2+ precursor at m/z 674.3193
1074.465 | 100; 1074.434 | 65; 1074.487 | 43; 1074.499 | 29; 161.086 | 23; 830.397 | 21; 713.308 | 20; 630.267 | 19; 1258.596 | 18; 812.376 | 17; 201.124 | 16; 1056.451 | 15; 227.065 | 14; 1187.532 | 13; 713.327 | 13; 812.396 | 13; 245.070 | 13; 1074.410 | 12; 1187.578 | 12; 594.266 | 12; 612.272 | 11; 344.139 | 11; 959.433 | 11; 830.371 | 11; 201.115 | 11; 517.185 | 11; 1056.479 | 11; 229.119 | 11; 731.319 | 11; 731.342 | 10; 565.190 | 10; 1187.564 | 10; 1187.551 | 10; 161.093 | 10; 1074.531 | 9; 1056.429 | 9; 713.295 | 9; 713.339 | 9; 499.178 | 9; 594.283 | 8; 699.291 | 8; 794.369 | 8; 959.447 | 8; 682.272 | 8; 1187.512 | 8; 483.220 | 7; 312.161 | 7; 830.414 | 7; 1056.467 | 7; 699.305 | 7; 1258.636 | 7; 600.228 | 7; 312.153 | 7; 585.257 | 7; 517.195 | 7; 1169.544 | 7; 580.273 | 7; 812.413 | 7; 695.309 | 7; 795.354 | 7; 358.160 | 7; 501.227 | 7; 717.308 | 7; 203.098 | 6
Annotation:
  161.093 y2+
  201.124 b2+
  501.227 b5+
  630.267 b6+
  731.319 b7+
  830.397 b8+
  959.433 b9+
  1074.465 b10+
  1187.551 b11+
  1258.596 b12+
  312.153 b3-H2O+
  483.220 b5-H2O+
  612.272 b6-H2O+
  713.308 b7-H2O+
  812.376 b8-H2O+
  1056.451 b10-H2O+
  1169.544 b11-H2O+
  358.160 internal EDI
Leading candidate: ISEGNETVEDIAA
Certainty: very high
Competing matches: nothing close
Chemical formula: C55H90N14O25
Calculated mass: 1346.6202 Da
Explained intensity: 36%
Bond coverage: 9 of 12
Neutral mass: 1346.624 Da
Stretches of unproven order: I1-S2, E3-N5

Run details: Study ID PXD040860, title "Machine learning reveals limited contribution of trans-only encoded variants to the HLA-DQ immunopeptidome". Organism: Homo sapiens. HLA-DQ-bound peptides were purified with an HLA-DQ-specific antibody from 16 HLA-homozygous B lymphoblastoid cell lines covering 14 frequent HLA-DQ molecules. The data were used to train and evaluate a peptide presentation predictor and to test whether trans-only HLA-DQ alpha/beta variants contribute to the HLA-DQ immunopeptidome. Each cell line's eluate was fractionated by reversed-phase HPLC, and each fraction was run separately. Recorded for this sample: run type: fraction series; strain: IHW09060; material: HLA-homozygous B lymphoblastoid cells; medium: RPMI with 15% fetal bovine serum and sodium pyruvate; extract: HLA-DQ-bound peptides (SPVL3 antibody affinity eluate); fraction: RP-HPLC fraction 19. The experiment did not involve protease digestion of the sample. The data come from TripleTOF 5600.